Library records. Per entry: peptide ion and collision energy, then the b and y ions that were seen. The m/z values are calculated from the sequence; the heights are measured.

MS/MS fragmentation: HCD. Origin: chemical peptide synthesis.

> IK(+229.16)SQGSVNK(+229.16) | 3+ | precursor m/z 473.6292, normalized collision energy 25
236.178  0.03 [b2²⁺]
245.663  0.02 [y2²⁺]
295.197  0.07 [y3²⁺]
338.713  0.02 [y4²⁺]
343.724  0.06 [b4²⁺]
367.224  0.05 [y5²⁺]
372.234  0.06 [b5²⁺]
376.276  0.21 [y1]
415.750  0.08 [b6²⁺]
431.253  0.02 [y6²⁺]
465.285  0.06 [b7²⁺]
471.349  0.28 [b2]
474.769  0.42 [y7²⁺]
490.319  1.00 [y2]
522.306  0.03 [b8²⁺]
558.381  0.08 [b3]
589.387  0.28 [y3]
653.398  0.04 [y8²⁺]
676.419  0.14 [y4]
686.440  0.11 [b4]
733.441  0.37 [y5]
743.461  0.06 [b5]
830.493  0.06 [b6]

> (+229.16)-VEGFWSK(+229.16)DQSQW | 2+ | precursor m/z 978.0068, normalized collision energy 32
205.097  0.01 [y1]
329.239  0.22 [b1]
333.156  0.02 [y2]
458.281  0.27 [b2]
515.303  0.09 [b3]
548.246  0.01 [y4]
646.874  0.11 [b7²⁺]
662.371  0.20 [b4]
704.387  1.00 [b8²⁺]
768.417  0.27 [b9²⁺]
811.933  0.32 [b10²⁺]
848.450  0.15 [b5]
875.962  0.68 [b11²⁺]
935.482  0.07 [b6]
1020.531  0.10 [y6]
1107.563  0.22 [y7]
1293.642  0.19 [y8]
1407.767  0.06 [b8]
1440.711  0.06 [y9]
1497.732  0.23 [y10]
1535.826  0.02 [b9]
1622.858  0.02 [b10]
1626.775  0.18 [y11]

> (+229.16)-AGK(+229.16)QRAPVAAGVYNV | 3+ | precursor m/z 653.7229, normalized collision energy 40
118.086  0.02 [y1]
232.129  0.08 [y2]
301.207  0.02 [b1]
500.327  0.05 [b5²⁺]
535.845  0.03 [b6²⁺]
584.372  0.01 [b7²⁺]
633.906  0.06 [b8²⁺]
669.424  0.11 [b9²⁺]
704.943  0.17 [b10²⁺]
733.454  1.00 [b11²⁺]
782.988  0.22 [b12²⁺]
864.520  0.04 [b13²⁺]
921.541  0.03 [b14²⁺]
1465.900  0.01 [b11]

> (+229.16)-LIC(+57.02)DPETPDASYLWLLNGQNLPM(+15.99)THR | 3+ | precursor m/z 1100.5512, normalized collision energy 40
175.119  0.17 [y1]
312.178  0.11 [y2]
343.254  0.22 [b1]
413.226  0.09 [y3]
456.338  0.17 [b2]
616.369  0.11 [b3]
657.314  0.16 [y5]
731.396  1.00 [b4]
828.449  0.04 [b5]
884.441  0.04 [y7]
957.491  0.35 [b6]
1058.539  0.80 [b7]
1270.619  0.09 [b9]
1296.648  0.05 [y11]
1341.656  0.05 [b10]
1428.688  0.09 [b11]
1591.751  0.06 [b12]
1595.811  0.04 [y13]
1704.835  0.05 [b13]

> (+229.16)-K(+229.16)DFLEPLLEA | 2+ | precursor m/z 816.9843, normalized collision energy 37
219.098  0.02 [y2]
332.182  0.03 [y3]
542.318  0.03 [y5]
546.329  0.80 [b5²⁺]
587.428  0.05 [b1]
594.855  1.00 [b6²⁺]
651.397  0.48 [b7²⁺]
702.455  0.12 [b2]
707.939  0.07 [b8²⁺]
772.460  0.02 [b9²⁺]
849.523  0.07 [b3]
962.608  0.09 [b4]
1091.650  0.18 [b5]
1188.703  0.02 [b6]
1301.787  0.03 [b7]

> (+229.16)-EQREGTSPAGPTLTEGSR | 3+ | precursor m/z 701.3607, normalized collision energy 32
175.119  0.87 [y1]
262.151  0.08 [y2]
319.172  1.00 [y3]
322.190  0.25 [b3²⁺]
359.213  0.39 [b1]
386.711  0.13 [b4²⁺]
415.222  0.09 [b5²⁺]
430.727  0.17 [y8²⁺]
448.215  0.26 [y4]
459.238  0.01 [y9²⁺]
465.746  0.17 [b6²⁺]
487.271  0.26 [b2]
494.757  0.05 [y10²⁺]
509.262  0.45 [b7²⁺]
543.283  0.22 [y11²⁺]
549.263  0.62 [y5]
557.788  0.16 [b8²⁺]
586.799  0.02 [y12²⁺]
593.307  0.48 [b9²⁺]
621.817  0.99 [b10²⁺]
643.372  0.03 [b3]
662.347  0.41 [y6]
670.344  0.16 [b11²⁺]

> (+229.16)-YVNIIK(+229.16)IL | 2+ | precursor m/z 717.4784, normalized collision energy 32
393.234  0.53 [b1]
492.302  0.32 [b2]
595.389  1.00 [b6²⁺]
602.444  0.29 [y3]
606.345  0.24 [b3]
651.931  0.97 [b7²⁺]
715.528  0.28 [y4]
719.429  0.32 [b4]
828.612  0.10 [y5]
832.513  0.21 [b5]
942.655  0.28 [y6]
1041.723  0.26 [y7]